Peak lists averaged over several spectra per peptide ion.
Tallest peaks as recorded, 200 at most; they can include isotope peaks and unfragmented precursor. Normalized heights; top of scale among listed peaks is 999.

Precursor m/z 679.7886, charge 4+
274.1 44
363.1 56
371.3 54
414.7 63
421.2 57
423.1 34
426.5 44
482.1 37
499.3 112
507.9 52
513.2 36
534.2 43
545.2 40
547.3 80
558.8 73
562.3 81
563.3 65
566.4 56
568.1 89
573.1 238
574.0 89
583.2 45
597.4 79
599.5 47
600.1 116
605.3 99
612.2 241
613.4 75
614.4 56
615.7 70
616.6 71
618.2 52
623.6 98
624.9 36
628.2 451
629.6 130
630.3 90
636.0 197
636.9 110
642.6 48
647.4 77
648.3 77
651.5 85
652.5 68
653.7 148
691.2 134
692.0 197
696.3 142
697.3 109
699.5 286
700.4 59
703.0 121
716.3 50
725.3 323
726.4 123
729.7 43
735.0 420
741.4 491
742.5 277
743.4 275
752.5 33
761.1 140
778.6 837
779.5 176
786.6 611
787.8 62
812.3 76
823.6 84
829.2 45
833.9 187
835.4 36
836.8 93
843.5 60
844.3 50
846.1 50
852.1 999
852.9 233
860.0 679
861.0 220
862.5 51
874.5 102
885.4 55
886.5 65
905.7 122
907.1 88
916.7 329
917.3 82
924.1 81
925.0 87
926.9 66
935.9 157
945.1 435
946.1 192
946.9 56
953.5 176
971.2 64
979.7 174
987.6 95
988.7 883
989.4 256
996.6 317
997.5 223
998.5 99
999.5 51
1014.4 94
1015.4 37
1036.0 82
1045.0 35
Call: HM(ox)DDIISGEFSSGMMADWANDDKK
Certainty: 60%
Competing matches: HMDDIISGEFSSGMM(ox)ADWANDDKK, 15%; HMDDIISGEFSSGM(ox)MADWANDDKK, 10%
Localization is not certain.
Taxon: Escherichia coli
Peak identities (top candidate): 628.2 (b5) | 691.2 (y12^2+ or y19-H2O^3+) | 735.0 (y13^2+) | 741.4 (b6) | 742.5 (b6 isotope) | 778.6 (y14^2+) | 852.1 (y15^2+) | 885.4 (b8) | 916.7 (y16^2+) | 945.1 (y17^2+) | 988.7 (y18^2+) | 1014.4 (b9) | 1015.4 (b9 isotope) | 1045.0 (y19^2+)

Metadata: Material from Escherichia coli was analysed. Fragmentation | CID. Fragments were measured at unit resolution, so match them within 0.5 m/z.